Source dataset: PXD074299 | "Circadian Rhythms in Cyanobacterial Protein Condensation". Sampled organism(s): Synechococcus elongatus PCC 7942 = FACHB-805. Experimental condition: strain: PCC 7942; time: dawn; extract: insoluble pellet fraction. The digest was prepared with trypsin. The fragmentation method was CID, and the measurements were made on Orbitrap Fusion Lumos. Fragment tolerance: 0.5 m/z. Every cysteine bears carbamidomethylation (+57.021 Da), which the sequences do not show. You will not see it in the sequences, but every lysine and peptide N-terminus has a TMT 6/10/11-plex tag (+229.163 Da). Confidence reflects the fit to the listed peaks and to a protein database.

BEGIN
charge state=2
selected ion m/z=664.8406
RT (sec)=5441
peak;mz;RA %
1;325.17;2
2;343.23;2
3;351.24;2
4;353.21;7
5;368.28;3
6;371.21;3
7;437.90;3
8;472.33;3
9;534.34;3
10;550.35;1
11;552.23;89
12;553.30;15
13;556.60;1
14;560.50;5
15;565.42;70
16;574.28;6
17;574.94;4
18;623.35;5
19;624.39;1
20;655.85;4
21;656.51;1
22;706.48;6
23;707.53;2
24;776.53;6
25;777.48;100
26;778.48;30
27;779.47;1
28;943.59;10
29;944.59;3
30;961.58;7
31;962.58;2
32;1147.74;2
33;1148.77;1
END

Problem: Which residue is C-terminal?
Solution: Y = tyrosine.

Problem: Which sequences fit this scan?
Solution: TFDLAPSWY, confident

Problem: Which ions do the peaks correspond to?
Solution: 368.28 -> y2, 534.34 -> y4-H2O, 552.23 -> y4, 553.30 -> y4 isotope, 565.42 -> a3, 623.35 -> y5, 624.39 -> y5 isotope, 655.85 -> precursor-H2O++, 706.48 -> b4, 707.53 -> b4 isotope, 777.48 -> b5, 778.48 -> b5 isotope, 943.59 -> b7-H2O, 961.58 -> b7, 962.58 -> b7 isotope, 1147.74 -> b8, 1148.77 -> b8 isotope

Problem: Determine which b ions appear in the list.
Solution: b4, b5, b7 and b8.

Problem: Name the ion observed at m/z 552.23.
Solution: m/z 552.23, ion y4, the last 4 residues (PSWY), charge 1+.

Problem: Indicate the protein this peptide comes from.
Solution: C-phycocyanin alpha subunit (cpcA1, P13530), residues 122 to 130; number of other genes with the same peptide: 1.